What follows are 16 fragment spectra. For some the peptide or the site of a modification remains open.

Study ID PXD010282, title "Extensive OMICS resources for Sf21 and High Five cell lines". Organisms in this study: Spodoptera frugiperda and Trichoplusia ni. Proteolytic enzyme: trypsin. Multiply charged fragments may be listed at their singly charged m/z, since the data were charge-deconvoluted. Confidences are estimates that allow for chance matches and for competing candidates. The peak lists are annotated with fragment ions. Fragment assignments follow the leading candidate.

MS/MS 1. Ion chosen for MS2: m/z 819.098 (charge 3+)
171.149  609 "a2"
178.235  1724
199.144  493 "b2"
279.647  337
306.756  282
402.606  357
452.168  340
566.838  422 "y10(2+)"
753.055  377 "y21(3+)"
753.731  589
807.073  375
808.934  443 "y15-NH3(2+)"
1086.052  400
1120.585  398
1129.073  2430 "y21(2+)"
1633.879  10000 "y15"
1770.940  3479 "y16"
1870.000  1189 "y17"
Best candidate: VVSGNEVHPTSTDRPHVAVLANR, tentative

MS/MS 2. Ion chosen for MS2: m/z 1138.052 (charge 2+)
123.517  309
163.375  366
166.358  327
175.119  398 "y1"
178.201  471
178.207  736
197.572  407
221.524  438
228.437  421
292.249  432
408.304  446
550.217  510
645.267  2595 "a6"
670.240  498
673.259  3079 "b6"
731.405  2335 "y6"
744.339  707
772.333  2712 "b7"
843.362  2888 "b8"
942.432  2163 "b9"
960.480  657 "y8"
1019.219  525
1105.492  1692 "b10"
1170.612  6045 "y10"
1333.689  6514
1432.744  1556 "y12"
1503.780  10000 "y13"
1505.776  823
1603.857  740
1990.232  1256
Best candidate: YEAGDHVAVYPINDTNLVER, good
Elemental formula: C100H151N27O34
Source protein: NADPH--cytochrome P450 reductase (LOC113507001, A0A7E5WXT0)
Position in protein: 325-344

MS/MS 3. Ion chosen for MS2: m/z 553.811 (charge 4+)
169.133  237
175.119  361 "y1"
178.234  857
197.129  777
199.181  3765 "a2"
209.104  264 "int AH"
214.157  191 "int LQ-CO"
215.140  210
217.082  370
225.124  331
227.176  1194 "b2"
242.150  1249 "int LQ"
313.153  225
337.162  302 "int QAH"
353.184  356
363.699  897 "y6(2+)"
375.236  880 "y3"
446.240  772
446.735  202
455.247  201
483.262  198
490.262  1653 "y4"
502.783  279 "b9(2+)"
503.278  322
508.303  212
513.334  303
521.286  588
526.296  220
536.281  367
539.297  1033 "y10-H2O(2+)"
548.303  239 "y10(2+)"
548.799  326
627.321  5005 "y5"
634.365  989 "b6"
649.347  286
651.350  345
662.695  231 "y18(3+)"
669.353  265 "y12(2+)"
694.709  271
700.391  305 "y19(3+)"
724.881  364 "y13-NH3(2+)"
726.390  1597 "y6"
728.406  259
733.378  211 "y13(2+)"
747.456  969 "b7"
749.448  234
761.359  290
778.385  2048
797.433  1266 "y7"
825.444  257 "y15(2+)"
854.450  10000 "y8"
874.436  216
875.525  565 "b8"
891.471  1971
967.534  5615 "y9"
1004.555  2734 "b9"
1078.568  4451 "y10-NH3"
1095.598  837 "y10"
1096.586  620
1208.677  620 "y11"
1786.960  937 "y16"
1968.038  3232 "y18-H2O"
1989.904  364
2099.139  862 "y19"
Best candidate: LLQAHALQELQLGAVHDSIR, firm
Elemental formula: C97H162N30O29
Source protein: Spectrin beta chain, non-erythrocytic 1 isoform X1 (LOC113507246, A0A7E5WZP3)
Position in protein: 579-598

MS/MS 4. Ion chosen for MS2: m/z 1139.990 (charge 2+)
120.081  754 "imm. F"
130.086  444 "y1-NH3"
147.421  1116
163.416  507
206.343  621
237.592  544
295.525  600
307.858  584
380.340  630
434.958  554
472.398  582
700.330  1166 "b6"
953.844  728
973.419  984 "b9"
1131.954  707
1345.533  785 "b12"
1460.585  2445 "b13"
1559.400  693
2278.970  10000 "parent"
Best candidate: AREEVDASDENEDFFSGSFK, tentative

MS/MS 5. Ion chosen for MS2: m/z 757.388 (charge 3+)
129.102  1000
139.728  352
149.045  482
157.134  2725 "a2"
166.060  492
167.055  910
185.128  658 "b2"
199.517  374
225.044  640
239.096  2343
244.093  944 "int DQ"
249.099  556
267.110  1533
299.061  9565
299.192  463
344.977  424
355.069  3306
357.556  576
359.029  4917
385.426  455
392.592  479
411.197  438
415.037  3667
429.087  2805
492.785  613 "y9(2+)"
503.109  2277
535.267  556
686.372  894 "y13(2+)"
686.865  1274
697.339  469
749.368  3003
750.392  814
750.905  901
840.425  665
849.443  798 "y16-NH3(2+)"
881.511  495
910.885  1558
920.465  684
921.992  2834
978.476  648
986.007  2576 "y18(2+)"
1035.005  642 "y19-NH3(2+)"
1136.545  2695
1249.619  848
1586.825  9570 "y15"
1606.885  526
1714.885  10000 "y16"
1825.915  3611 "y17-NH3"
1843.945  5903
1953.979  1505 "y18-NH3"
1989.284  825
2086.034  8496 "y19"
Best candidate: ALDQQQSQSTQASPTGTLRPR, good
Elemental formula: C92H156N32O35
Source protein: non-specific serine/threonine protein kinase (LOC113493668, A0A7E5VGT0)
Position in protein: 377-397

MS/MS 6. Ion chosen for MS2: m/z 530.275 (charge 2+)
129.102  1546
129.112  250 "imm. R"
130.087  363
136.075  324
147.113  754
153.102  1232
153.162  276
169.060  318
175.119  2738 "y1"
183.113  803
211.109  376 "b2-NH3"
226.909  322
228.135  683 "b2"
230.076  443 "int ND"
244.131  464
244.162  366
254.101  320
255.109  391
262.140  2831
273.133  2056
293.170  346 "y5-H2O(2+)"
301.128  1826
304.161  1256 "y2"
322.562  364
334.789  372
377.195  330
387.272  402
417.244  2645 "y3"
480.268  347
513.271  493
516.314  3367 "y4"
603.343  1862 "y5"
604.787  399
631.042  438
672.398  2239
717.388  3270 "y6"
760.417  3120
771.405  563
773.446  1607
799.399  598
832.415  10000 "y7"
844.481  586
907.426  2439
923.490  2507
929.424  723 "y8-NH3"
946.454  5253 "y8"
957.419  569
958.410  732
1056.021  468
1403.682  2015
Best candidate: LNDNSVLER, firm
Elemental formula: C43H74N14O17

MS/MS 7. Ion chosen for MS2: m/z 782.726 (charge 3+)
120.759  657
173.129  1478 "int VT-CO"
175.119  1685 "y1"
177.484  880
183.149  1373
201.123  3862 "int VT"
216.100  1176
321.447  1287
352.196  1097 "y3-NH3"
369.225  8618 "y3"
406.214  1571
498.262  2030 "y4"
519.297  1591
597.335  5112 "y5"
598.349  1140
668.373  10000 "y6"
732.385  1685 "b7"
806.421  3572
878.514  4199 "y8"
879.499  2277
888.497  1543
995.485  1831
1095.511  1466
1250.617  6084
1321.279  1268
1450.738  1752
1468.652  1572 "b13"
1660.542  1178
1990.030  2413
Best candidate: VGIFPAM(ox)YVTEEDPLAVEPPR, good
Elemental formula: C107H164N24O33S
Source protein: mitogen-activated protein kinase kinase kinase (LOC113503983, A0A7E5WMM0)
Position in protein: 70-90

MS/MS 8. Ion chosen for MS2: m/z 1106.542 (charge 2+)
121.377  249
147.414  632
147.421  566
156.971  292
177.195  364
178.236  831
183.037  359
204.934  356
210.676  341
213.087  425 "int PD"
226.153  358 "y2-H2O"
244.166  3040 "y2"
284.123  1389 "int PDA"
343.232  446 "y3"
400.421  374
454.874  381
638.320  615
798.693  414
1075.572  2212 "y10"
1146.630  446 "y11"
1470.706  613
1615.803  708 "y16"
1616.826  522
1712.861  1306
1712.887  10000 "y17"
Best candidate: SEPDAPPLGDSAPSQLGYSVPK, good
Elemental formula: C97H150N24O35
Source protein: Catenin delta-2 isoform X1 (LOC113498308, A0A7E5W0M3)
Position in protein: 602-623

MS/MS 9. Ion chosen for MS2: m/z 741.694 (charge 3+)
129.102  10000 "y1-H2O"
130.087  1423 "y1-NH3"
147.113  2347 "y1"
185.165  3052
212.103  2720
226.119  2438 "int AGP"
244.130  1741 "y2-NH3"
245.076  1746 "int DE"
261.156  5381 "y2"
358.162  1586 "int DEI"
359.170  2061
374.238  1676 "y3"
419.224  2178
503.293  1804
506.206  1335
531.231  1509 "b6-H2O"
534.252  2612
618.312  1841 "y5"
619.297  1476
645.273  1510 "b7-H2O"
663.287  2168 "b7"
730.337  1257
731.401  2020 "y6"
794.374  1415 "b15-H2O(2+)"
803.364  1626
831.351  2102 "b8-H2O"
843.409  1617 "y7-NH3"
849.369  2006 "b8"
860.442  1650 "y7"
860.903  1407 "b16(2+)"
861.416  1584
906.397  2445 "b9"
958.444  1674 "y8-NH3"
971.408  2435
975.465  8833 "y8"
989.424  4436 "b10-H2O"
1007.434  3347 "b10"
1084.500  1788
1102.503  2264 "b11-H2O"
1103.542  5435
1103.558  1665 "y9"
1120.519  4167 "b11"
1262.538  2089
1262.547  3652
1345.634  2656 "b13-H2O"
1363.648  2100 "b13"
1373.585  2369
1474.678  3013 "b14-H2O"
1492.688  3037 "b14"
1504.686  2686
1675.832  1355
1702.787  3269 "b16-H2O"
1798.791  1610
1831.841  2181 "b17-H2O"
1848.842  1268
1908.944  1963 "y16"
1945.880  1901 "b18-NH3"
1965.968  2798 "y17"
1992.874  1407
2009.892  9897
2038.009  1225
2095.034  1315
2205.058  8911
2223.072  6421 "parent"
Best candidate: EGAGPHNWGTLKDEIDELNK, firm
Elemental formula: C96H147N27O34
Source protein: Plasminogen activator inhibitor 1 RNA-binding protein-like (LOC113508773, A0A7E5X365)
Position in protein: 194-213

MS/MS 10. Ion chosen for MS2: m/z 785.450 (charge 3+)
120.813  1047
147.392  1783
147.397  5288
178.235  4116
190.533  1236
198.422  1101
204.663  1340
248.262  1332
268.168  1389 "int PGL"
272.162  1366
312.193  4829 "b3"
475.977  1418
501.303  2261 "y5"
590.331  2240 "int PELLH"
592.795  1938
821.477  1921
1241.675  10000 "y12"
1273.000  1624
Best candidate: TPILPELLHVPDLSQISPGLSK, tentative

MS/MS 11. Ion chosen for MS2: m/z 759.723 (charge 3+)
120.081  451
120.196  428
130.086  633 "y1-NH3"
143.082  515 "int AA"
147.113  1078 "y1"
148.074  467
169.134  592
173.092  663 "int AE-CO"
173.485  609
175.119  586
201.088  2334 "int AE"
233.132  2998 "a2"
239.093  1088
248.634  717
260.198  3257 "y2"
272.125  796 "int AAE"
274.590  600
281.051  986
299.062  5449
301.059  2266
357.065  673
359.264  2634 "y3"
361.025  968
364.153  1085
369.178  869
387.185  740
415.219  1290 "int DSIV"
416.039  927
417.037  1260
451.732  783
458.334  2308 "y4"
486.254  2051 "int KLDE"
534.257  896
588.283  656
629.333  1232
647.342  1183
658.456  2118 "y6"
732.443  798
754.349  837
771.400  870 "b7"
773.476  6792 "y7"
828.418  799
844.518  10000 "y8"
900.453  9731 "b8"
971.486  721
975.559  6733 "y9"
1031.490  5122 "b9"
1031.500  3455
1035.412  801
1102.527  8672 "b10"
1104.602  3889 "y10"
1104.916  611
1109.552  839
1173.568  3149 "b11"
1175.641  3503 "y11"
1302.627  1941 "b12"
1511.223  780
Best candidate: M(ox)IGPKLDEMAAEMADSIVVLK, firm
Elemental formula: C98H169N23O32S3

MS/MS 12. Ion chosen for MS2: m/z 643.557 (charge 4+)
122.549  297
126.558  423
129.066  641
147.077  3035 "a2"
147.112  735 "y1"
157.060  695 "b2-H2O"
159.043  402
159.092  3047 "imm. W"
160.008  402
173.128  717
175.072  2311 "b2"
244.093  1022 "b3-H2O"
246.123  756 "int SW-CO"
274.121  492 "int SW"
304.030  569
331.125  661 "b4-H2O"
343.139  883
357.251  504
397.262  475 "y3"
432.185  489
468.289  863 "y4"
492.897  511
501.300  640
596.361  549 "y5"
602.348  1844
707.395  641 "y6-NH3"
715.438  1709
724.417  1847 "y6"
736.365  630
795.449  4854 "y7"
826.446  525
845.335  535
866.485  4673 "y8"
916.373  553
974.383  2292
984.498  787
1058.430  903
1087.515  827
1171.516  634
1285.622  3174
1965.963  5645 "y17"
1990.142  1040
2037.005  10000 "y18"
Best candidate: SSSSWAADEEREEQLAAQQAHIK, good
Elemental formula: C107H167N33O41
Source protein: WD repeat-containing protein 7 isoform X1 (LOC113504196, A0A7E5WN36)
Position in protein: 951-973

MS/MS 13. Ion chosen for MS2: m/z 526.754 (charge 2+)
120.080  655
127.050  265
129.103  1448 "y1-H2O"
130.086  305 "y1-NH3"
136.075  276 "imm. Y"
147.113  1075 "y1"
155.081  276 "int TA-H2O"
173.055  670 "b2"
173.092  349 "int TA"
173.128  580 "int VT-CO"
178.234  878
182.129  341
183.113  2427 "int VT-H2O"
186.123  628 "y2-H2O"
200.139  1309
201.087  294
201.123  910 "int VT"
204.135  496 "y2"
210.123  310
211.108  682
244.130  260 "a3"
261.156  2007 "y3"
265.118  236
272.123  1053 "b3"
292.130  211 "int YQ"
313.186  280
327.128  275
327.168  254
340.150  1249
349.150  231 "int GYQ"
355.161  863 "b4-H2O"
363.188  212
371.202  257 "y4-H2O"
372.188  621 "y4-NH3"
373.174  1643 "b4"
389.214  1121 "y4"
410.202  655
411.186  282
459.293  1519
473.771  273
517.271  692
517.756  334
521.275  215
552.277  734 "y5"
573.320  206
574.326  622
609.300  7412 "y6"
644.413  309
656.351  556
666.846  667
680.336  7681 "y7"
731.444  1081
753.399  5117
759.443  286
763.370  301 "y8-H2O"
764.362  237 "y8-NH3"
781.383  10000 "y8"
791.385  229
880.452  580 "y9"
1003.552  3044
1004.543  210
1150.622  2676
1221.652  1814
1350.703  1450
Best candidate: GDVTAGYQGGK, firm
Elemental formula: C44H69N13O17

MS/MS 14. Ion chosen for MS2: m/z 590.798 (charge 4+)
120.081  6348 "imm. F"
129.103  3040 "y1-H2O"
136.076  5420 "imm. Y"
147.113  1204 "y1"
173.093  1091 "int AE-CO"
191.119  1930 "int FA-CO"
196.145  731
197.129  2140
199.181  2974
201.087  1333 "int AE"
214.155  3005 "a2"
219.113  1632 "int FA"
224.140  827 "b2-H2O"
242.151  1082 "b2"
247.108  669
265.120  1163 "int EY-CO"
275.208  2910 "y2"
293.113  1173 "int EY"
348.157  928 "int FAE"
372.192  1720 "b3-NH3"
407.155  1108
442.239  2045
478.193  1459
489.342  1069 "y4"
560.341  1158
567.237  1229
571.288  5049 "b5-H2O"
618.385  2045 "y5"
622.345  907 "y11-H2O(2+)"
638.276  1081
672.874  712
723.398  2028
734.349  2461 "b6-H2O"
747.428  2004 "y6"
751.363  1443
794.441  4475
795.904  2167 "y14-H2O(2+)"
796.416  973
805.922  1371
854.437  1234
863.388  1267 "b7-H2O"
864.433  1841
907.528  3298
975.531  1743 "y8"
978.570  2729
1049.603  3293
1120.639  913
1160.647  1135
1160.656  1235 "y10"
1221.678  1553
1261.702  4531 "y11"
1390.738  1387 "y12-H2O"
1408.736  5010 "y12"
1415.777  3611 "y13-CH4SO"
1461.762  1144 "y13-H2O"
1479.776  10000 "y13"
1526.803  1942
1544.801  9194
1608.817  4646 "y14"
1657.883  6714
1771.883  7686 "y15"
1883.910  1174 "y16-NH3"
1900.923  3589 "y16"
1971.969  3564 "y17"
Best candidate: QIFAEYEAM(ox)TGKDIEETIKK, firm
Elemental formula: C104H166N24O36S
Source protein: Annexin (LOC113499683, A0A7E5W5V9)
Position in protein: 214-233

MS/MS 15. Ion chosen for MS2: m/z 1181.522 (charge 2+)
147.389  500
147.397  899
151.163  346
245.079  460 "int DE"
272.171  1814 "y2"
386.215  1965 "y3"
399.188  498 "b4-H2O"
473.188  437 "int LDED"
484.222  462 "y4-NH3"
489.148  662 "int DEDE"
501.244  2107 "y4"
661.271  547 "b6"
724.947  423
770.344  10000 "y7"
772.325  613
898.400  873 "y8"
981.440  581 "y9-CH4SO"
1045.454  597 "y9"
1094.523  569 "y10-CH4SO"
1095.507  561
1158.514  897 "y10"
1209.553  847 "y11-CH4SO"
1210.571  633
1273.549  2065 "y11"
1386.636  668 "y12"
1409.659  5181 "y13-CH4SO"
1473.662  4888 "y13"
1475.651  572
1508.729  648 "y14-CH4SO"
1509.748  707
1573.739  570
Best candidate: TSLDEDEVSLDLM(ox)QPGDDNPR, firm
Elemental formula: C95H152N26O42S

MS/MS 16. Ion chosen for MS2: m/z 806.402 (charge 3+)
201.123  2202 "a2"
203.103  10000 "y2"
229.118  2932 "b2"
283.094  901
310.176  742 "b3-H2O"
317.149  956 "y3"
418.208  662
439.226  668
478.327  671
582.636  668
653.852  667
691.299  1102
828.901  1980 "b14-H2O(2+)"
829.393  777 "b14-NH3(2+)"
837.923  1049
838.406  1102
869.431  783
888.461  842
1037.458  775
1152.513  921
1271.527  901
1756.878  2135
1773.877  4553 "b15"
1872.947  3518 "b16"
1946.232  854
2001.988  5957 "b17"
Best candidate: EVVEFKPHPQHMNTVVEVNPS, good
Elemental formula: C107H165N29O33S
Source protein: mitogen-activated protein kinase (LOC113501942, A0A7E5WG14)
Position in protein: 340-360